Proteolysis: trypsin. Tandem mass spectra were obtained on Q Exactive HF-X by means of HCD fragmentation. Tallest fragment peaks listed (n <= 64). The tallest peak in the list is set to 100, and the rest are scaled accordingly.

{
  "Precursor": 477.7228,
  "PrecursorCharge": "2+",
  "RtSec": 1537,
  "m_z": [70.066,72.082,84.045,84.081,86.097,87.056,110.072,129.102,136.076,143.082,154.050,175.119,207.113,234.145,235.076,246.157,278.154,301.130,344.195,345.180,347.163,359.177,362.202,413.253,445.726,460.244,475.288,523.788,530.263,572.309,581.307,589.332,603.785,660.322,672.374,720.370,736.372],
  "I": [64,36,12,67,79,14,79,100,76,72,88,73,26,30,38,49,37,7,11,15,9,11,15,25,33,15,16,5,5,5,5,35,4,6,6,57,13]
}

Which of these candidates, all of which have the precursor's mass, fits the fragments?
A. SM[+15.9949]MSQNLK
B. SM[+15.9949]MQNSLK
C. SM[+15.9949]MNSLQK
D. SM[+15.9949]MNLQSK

Answer: D

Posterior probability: 0.99
Assignments:
84.05 → Imm-Q-NH3
84.08 → Imm-K-NH3
86.10 → Imm-L/I
87.06 → Imm-N
129.10 → y1-H2O+
234.15 → y2+
235.08 → b2+
344.20 → y3-H2O+
345.18 → y3-NH3+
359.18 → MNL internal
362.20 → y3+
445.73 → parent-CH4SO++
475.29 → y4+
572.31 → y5-NH3+
589.33 → y5+
720.37 → y6+